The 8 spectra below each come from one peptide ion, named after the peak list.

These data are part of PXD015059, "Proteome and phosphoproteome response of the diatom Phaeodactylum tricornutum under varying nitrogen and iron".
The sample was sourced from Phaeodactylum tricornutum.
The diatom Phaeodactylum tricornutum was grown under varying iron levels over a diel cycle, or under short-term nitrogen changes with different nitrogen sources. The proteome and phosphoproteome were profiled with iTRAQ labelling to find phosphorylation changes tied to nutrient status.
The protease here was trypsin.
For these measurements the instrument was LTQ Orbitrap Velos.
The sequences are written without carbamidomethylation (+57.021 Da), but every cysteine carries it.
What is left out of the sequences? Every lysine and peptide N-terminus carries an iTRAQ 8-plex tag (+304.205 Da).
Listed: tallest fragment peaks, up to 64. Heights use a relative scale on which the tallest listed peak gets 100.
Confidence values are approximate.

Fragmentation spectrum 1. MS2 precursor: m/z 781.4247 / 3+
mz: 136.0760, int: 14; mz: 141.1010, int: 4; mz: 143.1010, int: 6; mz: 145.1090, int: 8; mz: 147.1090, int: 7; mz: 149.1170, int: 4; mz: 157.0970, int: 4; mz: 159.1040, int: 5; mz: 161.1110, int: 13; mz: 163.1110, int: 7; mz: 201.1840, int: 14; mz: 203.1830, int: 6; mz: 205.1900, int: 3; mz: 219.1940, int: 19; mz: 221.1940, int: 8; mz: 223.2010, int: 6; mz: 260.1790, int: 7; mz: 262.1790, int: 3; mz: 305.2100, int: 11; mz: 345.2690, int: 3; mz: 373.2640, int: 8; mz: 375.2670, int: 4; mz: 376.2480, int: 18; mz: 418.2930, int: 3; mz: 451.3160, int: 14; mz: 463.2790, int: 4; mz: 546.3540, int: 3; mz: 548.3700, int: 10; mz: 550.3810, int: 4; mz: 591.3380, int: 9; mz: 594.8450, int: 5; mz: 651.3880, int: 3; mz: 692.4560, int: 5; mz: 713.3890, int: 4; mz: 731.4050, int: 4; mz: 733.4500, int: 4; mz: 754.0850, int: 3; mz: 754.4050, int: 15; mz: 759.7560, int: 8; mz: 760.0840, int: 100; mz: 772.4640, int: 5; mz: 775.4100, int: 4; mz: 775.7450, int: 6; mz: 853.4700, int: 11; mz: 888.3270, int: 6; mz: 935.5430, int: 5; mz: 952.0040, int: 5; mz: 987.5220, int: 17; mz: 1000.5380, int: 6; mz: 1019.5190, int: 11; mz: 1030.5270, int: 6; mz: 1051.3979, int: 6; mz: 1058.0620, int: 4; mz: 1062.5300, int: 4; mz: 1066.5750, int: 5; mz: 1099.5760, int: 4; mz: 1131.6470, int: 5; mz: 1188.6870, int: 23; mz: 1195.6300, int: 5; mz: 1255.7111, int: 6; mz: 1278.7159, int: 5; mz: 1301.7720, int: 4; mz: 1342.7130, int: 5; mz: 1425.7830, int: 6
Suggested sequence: ASGAYVFFTNEM(+15.99)RPK, confident
Modifications: oxidation on M12
Error: +7.4 ppm
Intensity explained: 43%
From protein: HMG box domain-containing protein (PTTT1_LOCUS14154, A0A8J9T9H9)
Interpreted peaks: 451.32: y_1, 548.37: y_2, 1195.63: y_7, 1342.71: y_8, 376.25: b_1, 463.28: b_2, 591.34: b_4, 754.41: b_5, 853.47: b_6, 1000.54: b_7, 1425.78: y_9-CH4SO, 760.08: precursor-CH4SO+++, 775.41: precursor-H2O+++, 775.75: precursor-NH3+++, 136.08: Imm-Y, 305.21: cleaved tag

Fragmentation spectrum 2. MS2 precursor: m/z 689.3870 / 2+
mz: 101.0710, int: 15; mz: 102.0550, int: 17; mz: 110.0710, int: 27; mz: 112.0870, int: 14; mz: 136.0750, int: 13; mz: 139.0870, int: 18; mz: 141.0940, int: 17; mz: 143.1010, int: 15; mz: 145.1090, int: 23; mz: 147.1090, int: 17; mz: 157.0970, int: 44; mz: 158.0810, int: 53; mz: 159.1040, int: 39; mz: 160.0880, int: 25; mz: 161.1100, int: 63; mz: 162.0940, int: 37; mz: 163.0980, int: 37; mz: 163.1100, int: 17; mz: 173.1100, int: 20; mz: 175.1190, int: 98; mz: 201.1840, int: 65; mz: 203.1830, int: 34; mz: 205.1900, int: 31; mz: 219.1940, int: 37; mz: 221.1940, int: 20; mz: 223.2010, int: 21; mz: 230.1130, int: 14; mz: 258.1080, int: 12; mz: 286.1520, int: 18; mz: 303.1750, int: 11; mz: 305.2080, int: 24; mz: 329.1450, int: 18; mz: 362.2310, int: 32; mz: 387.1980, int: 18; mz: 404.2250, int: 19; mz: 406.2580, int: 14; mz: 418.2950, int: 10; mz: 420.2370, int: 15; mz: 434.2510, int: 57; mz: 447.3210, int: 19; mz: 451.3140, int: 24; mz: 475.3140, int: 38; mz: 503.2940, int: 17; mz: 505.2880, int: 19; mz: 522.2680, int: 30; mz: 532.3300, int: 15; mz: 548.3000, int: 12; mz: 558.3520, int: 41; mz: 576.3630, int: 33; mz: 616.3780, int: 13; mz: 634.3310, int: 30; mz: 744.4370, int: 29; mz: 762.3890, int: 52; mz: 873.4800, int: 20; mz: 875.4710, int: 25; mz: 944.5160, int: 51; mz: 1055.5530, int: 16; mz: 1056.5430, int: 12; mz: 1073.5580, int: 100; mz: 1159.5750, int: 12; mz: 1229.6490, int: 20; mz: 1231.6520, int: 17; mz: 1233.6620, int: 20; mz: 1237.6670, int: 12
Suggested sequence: EAEQLVTQR, confident
Modifications: only the fixed ones
Error: +2.0 ppm
Intensity explained: 32%
From protein: CCT-beta (PTTT1_LOCUS20717, A0A8J9S5J9)
Interpreted peaks: 175.12: y_1, 303.18: y_2, 404.23: y_3, 503.29: y_4, 616.38: y_5, 744.44: y_6, 873.48: y_7, 944.52: y_8, 434.25: b_1, 505.29: b_2, 634.33: b_3, 762.39: b_4, 875.47: b_5, 286.15: y_2-NH3, 387.20: y_3-NH3, 406.26: a_1, 329.15: internal AEQ, 101.07: Imm-Q, 102.06: Imm-E, 112.09: Imm-R-NH3

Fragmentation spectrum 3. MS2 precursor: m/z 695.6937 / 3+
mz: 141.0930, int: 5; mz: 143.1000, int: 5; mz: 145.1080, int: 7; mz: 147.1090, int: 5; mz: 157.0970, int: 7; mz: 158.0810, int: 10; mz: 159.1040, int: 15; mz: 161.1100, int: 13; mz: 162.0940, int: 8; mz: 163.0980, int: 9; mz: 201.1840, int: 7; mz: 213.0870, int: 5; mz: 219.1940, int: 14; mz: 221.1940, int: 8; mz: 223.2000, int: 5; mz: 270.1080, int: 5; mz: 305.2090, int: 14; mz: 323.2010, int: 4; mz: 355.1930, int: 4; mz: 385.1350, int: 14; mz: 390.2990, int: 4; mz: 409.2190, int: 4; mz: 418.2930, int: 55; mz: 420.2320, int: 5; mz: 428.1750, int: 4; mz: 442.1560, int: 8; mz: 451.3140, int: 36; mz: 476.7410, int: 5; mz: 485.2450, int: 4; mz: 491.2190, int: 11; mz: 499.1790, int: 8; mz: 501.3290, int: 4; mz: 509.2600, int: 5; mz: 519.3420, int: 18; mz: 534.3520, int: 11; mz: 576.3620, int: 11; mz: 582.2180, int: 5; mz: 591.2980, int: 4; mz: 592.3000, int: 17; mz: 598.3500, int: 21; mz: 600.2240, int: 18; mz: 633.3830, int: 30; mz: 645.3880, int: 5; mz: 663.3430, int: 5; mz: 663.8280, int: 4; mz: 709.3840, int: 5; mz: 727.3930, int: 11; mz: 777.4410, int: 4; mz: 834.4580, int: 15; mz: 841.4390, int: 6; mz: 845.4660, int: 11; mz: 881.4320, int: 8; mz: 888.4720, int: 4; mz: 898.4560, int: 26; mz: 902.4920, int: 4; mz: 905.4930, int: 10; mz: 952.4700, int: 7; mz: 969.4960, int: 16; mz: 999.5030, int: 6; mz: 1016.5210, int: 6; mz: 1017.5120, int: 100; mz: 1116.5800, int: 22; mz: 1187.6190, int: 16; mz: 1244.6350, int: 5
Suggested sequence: ITGGPDGDVAGNEM(+15.99)K, confident
Modifications: oxidation on M14
Error: -3.7 ppm
Intensity explained: 71%
From protein: Glutamate/phenylalanine/leucine/valine/L-tryptophan dehydrogenase C-terminal domain-containing protein (PHATRDRAFT_45239, B7FWY4)
Interpreted peaks: 451.31: y_1, 598.35: y_2, 727.39: y_3, 841.44: y_4, 898.46: y_5, 969.50: y_6, 485.25: y_6++, 592.30: y_8++, 418.29: b_1, 519.34: b_2, 576.36: b_3, 633.38: b_4, 845.47: b_6, 902.49: b_7, 1017.51: b_8, 1116.58: b_9, 1187.62: b_10, 1244.64: b_11, 534.35: y_2-CH4SO, 709.38: y_3-H2O, 355.19: y_3-H2O++, 777.44: y_4-CH4SO, 834.46: y_5-CH4SO, 881.43: y_5-NH3, 905.49: y_6-CH4SO, 952.47: y_6-NH3, 476.74: y_6-NH3++, 501.33: b_2-H2O, 999.50: b_8-H2O, 390.30: a_1, 213.09: internal PD, 270.11: internal GPD, 385.14: internal PDGD, 305.21: cleaved tag

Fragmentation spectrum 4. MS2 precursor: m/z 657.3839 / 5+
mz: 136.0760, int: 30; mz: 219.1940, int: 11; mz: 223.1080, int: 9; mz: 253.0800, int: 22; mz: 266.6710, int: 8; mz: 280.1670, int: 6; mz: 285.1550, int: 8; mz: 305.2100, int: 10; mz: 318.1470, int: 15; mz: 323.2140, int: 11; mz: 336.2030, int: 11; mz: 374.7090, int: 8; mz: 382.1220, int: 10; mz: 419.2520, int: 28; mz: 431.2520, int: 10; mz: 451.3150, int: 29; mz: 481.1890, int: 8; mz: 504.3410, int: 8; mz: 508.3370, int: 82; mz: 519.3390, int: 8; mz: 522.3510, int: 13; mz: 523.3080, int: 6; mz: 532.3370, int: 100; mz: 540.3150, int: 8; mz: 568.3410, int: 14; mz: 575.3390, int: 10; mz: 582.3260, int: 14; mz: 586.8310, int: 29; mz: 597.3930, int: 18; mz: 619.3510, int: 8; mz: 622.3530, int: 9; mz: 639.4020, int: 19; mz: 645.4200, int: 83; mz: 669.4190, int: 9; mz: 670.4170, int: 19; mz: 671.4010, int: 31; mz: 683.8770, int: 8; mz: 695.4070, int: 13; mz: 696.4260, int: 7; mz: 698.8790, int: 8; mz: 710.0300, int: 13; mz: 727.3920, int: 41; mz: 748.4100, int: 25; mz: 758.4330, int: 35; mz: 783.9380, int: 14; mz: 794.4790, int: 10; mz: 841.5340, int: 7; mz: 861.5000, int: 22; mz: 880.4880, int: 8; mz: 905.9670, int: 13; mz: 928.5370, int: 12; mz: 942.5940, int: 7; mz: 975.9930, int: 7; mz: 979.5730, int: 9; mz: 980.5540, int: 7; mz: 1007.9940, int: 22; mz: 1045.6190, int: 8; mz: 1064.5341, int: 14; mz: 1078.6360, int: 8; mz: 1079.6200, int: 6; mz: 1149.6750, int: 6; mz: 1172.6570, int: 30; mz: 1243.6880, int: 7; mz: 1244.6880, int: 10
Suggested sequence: NLIPVTLGNIVGGAVAVM(+15.99)APFGLSYGK, probable
Modifications: oxidation on M18
Error: +4.9 ppm
Intensity explained: 53%
From protein: Uncharacterized protein (PTTT1_LOCUS9680, A0A8J9SXW6)
Interpreted peaks: 451.32: y_1, 508.34: y_2, 671.40: y_3, 336.20: y_3++, 758.43: y_4, 928.54: y_6, 1172.66: y_8, 586.83: y_8++, 1243.69: y_9, 622.35: y_9++, 419.25: b_1, 532.34: b_2, 645.42: b_3, 841.53: b_5, 942.59: b_6, 504.34: a_2, 285.16: internal LGN, 318.15: internal AVM(+15.99), 582.33: internal PVTLGN, 136.08: Imm-Y, 305.21: cleaved tag

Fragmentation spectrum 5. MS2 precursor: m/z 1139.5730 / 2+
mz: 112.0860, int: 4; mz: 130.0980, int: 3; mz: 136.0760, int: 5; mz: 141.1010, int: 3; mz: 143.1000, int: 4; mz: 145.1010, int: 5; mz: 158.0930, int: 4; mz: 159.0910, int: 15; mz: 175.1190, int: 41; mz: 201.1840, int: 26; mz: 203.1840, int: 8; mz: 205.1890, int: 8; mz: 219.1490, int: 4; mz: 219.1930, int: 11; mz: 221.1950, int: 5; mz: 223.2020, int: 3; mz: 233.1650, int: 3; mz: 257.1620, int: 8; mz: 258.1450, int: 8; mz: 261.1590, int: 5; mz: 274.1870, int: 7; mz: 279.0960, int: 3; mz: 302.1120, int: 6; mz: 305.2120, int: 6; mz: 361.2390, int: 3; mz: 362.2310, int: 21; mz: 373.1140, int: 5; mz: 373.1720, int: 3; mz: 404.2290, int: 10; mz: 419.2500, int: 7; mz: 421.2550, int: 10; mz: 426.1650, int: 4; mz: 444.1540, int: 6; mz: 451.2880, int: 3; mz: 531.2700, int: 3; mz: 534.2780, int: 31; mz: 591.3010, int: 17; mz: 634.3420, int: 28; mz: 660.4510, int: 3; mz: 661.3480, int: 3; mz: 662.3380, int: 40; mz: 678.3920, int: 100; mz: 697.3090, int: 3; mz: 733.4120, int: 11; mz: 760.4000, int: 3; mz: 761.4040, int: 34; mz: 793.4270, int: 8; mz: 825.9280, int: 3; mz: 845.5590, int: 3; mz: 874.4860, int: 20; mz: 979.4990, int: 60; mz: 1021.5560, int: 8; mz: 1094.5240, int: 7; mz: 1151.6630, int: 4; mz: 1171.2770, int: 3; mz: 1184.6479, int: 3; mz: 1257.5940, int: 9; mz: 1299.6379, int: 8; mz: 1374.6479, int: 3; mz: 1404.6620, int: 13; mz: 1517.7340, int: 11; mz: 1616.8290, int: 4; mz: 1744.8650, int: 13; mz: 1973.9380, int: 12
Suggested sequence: GGDGAVLFYDWDSGIFVR, confident
Modifications: only the fixed ones
Error: -2.6 ppm
Intensity explained: 81%
From protein: Coatomer subunit beta' (COPbeta2, B7FZS9)
Interpreted peaks: 175.12: y_1, 274.19: y_2, 421.26: y_3, 678.39: y_6, 793.43: y_7, 979.50: y_8, 1094.52: y_9, 1257.59: y_10, 1404.66: y_11, 1517.73: y_12, 1616.83: y_13, 1744.87: y_15, 362.23: b_1, 419.25: b_2, 534.28: b_3, 591.30: b_4, 662.34: b_5, 761.40: b_6, 874.49: b_7, 1021.56: b_8, 1184.65: b_9, 1299.64: b_10, 158.09: y_1-NH3, 257.16: y_2-NH3, 404.23: y_3-NH3, 634.34: a_5, 733.41: a_6, 233.17: internal LF-CO, 258.15: internal SGI, 261.16: internal LF, 279.10: internal YD, 302.11: internal DW, 373.17: internal DSGI, 426.17: internal FYD, 112.09: Imm-R-NH3, 136.08: Imm-Y, 159.09: Imm-W, 305.21: cleaved tag

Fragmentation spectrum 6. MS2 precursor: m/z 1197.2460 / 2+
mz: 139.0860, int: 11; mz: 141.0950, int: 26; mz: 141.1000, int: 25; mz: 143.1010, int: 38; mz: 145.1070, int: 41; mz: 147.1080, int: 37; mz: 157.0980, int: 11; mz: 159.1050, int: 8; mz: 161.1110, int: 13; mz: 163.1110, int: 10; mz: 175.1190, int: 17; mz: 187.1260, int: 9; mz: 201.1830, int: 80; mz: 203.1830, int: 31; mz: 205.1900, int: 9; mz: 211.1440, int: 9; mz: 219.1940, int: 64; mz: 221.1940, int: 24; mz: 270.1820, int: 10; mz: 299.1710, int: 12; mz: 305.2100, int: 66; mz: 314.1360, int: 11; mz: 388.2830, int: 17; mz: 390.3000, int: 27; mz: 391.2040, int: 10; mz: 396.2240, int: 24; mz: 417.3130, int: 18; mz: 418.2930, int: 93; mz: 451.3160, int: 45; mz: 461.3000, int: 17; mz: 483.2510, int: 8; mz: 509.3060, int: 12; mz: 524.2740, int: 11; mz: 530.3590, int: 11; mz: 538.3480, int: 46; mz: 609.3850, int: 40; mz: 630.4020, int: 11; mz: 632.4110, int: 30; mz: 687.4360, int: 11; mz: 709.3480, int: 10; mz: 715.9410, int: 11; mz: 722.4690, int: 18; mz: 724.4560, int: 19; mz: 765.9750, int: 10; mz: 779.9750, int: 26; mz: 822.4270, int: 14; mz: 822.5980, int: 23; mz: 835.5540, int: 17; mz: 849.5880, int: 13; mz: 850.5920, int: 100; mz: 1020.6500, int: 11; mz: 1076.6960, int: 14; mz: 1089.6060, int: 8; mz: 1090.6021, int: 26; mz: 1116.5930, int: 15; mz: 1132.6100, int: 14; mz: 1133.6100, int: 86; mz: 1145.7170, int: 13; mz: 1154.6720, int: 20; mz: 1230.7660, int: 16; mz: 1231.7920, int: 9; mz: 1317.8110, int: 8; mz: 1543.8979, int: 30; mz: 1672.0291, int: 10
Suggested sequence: IKPESPLGQLLASK, confident
Modifications: only the fixed ones
Error: -2.0 ppm
Intensity explained: 45%
Interpreted peaks: 451.32: y_1, 538.35: y_2, 609.39: y_3, 722.47: y_4, 835.55: y_5, 1020.65: y_7, 1230.77: y_9, 1317.81: y_10, 1543.90: y_12, 418.29: b_1, 850.59: b_2, 1076.70: b_4, 687.44: b_7++, 715.94: b_8++, 779.98: b_9++, 1672.03: b_10, 1145.72: b_5-H2O, 390.30: a_1, 822.60: a_2, 299.17: internal LGQ, 314.14: internal PES, 396.22: internal PLGQ, 509.31: internal PLGQL, 524.27: internal PESPL, 305.21: cleaved tag

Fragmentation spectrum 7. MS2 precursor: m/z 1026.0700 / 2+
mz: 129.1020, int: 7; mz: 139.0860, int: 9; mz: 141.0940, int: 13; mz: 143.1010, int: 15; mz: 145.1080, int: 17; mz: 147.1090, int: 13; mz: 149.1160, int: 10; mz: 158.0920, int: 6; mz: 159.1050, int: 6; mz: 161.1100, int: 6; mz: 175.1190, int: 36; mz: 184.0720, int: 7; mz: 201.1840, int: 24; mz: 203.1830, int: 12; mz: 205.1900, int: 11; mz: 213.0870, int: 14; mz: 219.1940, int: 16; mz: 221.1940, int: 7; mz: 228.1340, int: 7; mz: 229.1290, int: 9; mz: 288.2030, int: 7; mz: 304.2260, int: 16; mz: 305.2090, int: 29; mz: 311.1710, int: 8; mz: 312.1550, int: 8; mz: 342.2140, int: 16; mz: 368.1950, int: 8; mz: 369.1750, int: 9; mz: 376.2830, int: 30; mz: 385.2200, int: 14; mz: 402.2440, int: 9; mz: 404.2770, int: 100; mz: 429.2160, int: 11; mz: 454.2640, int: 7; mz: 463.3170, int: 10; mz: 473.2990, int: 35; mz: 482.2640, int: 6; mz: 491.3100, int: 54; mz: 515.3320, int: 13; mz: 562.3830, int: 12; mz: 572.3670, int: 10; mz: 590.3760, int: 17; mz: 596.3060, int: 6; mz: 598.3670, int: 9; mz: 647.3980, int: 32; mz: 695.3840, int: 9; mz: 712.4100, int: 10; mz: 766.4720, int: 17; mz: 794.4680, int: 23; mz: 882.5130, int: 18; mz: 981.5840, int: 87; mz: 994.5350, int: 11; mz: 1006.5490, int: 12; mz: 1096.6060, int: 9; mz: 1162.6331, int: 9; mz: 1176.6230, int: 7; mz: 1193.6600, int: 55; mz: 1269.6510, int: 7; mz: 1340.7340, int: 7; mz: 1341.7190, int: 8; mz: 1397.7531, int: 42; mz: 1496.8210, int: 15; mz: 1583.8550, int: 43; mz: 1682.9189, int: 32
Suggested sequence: VSVGFPDVGINM(+15.99)INLR, confident
Modifications: oxidation on M12
Error: +3.2 ppm
Intensity explained: 69%
From protein: SET domain-containing protein (PHATRDRAFT_42590, B7FNU8)
Interpreted peaks: 175.12: y_1, 288.20: y_2, 402.24: y_3, 515.33: y_4, 404.28: b_1, 491.31: b_2, 590.38: b_3, 647.40: b_4, 794.47: b_5, 1006.55: b_7, 1162.63: b_9, 158.09: y_1-NH3, 385.22: y_3-NH3, 598.37: y_5-CH4SO, 712.41: y_6-CH4SO, 882.51: y_8-CH4SO, 981.58: y_9-CH4SO, 1096.61: y_10-CH4SO, 1193.66: y_11-CH4SO, 1340.73: y_12-CH4SO, 1397.75: y_13-CH4SO, 1496.82: y_14-CH4SO, 1583.86: y_15-CH4SO, 473.30: b_2-H2O, 572.37: b_3-H2O, 376.28: a_1, 463.32: a_2, 562.38: a_3, 766.47: a_5, 312.16: internal PDV, 369.18: internal PDVG, 305.21: cleaved tag

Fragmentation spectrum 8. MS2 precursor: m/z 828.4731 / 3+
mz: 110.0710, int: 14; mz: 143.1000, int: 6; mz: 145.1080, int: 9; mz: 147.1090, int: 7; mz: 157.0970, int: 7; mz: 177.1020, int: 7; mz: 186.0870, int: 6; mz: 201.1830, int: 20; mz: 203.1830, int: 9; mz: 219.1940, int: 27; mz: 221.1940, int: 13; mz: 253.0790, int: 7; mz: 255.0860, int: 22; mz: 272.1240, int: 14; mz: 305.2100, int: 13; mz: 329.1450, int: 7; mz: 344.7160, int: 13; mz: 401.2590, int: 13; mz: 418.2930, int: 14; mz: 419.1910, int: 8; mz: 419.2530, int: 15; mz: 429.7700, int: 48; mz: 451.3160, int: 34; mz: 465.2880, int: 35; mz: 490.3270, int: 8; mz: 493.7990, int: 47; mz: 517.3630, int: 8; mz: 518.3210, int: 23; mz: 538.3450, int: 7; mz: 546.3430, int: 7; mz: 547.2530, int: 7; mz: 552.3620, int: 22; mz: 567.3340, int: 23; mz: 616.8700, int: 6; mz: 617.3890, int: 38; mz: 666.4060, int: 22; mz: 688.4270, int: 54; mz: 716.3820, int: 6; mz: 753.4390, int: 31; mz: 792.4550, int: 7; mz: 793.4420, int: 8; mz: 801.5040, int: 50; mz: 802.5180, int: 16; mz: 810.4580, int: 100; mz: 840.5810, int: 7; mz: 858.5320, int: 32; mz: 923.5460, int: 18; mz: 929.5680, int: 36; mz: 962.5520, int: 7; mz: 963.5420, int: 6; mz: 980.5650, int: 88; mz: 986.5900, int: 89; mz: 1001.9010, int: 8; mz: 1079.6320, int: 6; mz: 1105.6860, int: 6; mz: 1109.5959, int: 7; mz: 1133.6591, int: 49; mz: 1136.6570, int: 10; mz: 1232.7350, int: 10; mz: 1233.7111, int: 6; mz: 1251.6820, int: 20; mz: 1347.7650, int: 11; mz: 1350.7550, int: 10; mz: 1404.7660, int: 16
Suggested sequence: NVVALGAGFVDGVGLGSNTK, confident
Modifications: only the fixed ones
Error: -1.2 ppm
Intensity explained: 67%
From protein: Glycerol-3-phosphate dehydrogenase [NAD(+)] (PHATR_36821, B5Y3R9)
Interpreted peaks: 451.32: y_1, 552.36: y_2, 666.41: y_3, 753.44: y_4, 810.46: y_5, 923.55: y_6, 980.57: y_7, 1079.63: y_8, 1136.66: y_9, 1251.68: y_10, 1350.76: y_11, 419.25: b_1, 518.32: b_2, 617.39: b_3, 688.43: b_4, 801.50: b_5, 858.53: b_6, 929.57: b_7, 986.59: b_8, 1133.66: b_9, 1232.74: b_10, 1347.77: b_11, 1404.77: b_12, 792.46: y_5-H2O, 962.55: y_7-H2O, 963.54: y_7-NH3, 490.33: a_2, 157.10: internal GV, 186.09: internal GAG, 272.12: internal VDG, 329.15: internal DGVG, 419.19: internal GFVD, 305.21: cleaved tag